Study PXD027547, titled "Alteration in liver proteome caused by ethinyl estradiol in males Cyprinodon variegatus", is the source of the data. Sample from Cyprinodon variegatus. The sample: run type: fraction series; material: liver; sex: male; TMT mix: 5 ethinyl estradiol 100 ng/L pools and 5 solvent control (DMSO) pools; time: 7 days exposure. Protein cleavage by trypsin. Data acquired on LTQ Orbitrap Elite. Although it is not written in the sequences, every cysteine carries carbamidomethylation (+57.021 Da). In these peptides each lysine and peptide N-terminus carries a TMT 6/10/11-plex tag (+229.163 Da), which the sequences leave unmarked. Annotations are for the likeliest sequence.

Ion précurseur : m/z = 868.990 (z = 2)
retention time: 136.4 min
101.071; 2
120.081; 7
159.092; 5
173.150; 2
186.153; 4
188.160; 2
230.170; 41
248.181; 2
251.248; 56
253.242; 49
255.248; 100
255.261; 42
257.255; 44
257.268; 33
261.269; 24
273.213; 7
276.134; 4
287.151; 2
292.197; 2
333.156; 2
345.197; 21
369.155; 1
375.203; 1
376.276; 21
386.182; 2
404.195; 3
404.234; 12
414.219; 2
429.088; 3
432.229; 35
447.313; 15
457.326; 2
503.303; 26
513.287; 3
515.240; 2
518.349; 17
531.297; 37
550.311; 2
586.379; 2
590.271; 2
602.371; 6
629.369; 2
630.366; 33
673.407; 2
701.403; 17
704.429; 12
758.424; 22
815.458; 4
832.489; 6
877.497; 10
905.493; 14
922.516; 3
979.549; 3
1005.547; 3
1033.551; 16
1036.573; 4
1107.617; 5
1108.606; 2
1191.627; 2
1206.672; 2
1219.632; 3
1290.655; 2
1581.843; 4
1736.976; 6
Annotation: 376.276 y1 +K, 447.313 y2 +A, 518.349 y3 +A, 704.429 y4 +W, 832.489 y5 +Q, 979.549 y6 +F, 1036.573 y7 +G, 1107.617 y8 +A, 345.197 b1 +D, 432.229 b2 +S, 531.297 b3 +V, 630.366 b4 +V, 701.403 b5 +A, 758.424 b6 +G, 905.493 b7 +F, 1033.551 b8 +Q, 1219.632 b9 +W, 815.458 y5-NH3, 414.219 b2-H2O, 513.287 b3-H2O, 404.234 a2, 503.303 a3, 602.371 a4, 673.407 a5, 877.497 a7, 1736.976 precursor, 276.134 int FQ, 333.156 int GFQ, 375.203 int VAGF, 386.182 int QWA, 404.195 int AGFQ, 101.071 immonium Q, 120.081 immonium F, 159.092 immonium W, 230.170 cleaved tag
Ranked matches: {"DSVVAGFQWAAK": 0.99}
Modified residues: only the fixed ones | Matched intensity: 51% | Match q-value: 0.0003 | Neutral mass: 1735.965 Da